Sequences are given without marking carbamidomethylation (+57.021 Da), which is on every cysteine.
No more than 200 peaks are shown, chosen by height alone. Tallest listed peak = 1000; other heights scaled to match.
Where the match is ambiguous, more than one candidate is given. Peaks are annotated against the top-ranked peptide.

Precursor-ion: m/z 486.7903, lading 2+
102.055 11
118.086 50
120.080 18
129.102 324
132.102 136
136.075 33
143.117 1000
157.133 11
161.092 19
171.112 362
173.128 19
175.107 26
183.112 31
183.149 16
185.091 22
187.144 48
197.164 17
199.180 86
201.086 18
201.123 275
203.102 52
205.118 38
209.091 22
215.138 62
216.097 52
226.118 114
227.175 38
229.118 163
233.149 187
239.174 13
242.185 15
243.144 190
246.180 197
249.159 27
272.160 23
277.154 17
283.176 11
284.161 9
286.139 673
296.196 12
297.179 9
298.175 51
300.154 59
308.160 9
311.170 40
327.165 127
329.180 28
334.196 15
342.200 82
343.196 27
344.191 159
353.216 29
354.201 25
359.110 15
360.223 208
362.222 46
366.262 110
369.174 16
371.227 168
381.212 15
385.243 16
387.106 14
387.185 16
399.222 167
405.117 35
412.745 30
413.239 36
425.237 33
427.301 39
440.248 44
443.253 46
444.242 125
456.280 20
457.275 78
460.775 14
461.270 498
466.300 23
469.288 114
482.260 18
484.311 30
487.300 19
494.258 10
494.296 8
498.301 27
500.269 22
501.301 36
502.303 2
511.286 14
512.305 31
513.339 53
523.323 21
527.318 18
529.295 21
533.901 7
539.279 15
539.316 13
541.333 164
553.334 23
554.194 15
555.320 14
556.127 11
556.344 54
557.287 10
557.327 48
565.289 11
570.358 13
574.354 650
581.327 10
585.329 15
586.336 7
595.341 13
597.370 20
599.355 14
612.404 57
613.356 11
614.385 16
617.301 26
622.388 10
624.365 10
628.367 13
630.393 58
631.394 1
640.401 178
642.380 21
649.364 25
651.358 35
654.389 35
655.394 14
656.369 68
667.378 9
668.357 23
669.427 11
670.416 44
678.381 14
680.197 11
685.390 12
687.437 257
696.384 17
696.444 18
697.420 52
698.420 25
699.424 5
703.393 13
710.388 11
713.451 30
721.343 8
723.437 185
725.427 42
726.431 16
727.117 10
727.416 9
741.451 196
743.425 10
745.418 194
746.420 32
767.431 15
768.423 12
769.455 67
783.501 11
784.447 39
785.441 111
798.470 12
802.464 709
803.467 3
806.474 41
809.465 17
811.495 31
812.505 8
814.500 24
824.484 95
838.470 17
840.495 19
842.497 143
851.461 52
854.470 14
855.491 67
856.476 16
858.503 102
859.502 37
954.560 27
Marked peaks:
118.086  y1
246.180  y2
360.223  y3
461.270  y4
574.354  y5
687.437  y6
802.464  y7
171.112  b2
286.139  b3
399.222  b4
512.305  b5
613.356  b6
855.491  b8
343.196  y3-NH3
444.242  y4-NH3
556.344  y5-H2O
557.327  y5-NH3
669.427  y6-H2O
670.416  y6-NH3
784.447  y7-H2O
785.441  y7-NH3
381.212  b4-H2O
494.296  b5-H2O
595.341  b6-H2O
838.470  b8-NH3
143.117  a2
371.227  a4
484.311  a5
187.144  int IT-CO
199.180  int II-CO
201.123  int LD-CO
215.138  int IT
216.097  int TN
227.175  int II
229.118  int LD
243.144  int NK
311.170  int ITN-H2O
329.180  int ITN
342.200  int LDI
344.191  int TNK
457.275  int ITNK
803.467  y7+i
Proposed sequence: GLDIITNKV
Match confidence: firm, 99%
PTMs: none
Mass error: +0.9 ppm
Backbone bonds with an ion: 7 of 8
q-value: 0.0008
Measured neutral mass: 971.566 Da
Residues the ladder does not order: G1-L2

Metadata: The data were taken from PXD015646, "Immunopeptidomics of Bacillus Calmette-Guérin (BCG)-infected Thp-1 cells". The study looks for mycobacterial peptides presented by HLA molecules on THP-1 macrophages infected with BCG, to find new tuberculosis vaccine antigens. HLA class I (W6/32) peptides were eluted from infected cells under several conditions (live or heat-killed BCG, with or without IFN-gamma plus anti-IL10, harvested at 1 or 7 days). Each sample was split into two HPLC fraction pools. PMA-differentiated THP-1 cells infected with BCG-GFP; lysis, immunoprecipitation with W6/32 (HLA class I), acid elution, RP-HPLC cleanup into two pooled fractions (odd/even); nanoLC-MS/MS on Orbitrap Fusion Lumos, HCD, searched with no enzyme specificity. No protease step here; the peptides were measured undigested. Analysis was carried out on Orbitrap Fusion Lumos.